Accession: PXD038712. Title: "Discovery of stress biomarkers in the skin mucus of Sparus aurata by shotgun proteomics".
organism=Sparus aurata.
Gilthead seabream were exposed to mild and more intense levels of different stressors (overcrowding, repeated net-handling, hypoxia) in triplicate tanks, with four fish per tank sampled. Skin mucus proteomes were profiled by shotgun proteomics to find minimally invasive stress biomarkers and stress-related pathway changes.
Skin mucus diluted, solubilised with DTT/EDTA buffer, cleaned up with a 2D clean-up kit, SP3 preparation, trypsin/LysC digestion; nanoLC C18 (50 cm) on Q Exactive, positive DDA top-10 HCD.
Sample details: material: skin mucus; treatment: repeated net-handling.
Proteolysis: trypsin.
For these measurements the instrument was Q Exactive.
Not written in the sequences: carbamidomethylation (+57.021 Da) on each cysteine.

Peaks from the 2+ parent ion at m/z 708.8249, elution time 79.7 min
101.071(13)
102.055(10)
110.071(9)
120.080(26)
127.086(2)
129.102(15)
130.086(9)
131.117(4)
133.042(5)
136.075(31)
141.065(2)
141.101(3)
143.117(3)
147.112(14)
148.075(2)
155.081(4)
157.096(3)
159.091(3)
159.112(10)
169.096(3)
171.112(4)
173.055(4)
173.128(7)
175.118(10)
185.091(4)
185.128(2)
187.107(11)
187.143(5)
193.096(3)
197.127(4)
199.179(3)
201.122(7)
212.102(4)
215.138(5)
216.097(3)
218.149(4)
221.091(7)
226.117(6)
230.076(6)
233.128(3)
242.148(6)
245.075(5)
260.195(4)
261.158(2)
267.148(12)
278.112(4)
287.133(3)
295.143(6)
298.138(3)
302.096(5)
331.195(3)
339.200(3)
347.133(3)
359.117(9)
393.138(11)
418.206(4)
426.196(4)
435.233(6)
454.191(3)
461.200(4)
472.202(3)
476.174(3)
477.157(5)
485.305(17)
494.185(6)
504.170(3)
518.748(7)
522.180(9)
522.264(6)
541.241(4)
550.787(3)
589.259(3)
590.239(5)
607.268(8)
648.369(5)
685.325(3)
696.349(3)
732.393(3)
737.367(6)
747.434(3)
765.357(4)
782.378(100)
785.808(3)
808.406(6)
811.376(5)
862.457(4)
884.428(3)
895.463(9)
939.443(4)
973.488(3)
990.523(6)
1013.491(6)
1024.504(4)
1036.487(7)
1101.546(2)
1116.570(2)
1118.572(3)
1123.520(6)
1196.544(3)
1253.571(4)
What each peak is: y1 at 175.118, y3 at 435.233, y4 at 522.264, y5 at 685.325, y6 at 782.378, y7 at 895.463, y8 at 1024.504, y10 at 1196.544, y11 at 1253.571, b2 at 221.091, b3 at 278.112, b4 at 393.138, b5 at 522.180, y3-NH3 at 418.206, y6-NH3 at 765.357, b5-H2O at 504.170, a2 at 193.096, a5 at 494.185, int GGD at 230.076, int GDE at 302.096, int GGDE at 359.117, immonium E at 102.055, immonium Y at 136.075
Leading candidate: YGGDEIPYSPYR - firm, 99%
Molecular formula: C65H89N15O21
Calculated mass: 1415.6357 Da
Error: -0.4 ppm
Matched intensity: 39%
Bonds covered: 10 of 11
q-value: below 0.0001
Neutral mass: 1415.635 Da
Order not fixed by the main ion series: P10-Y11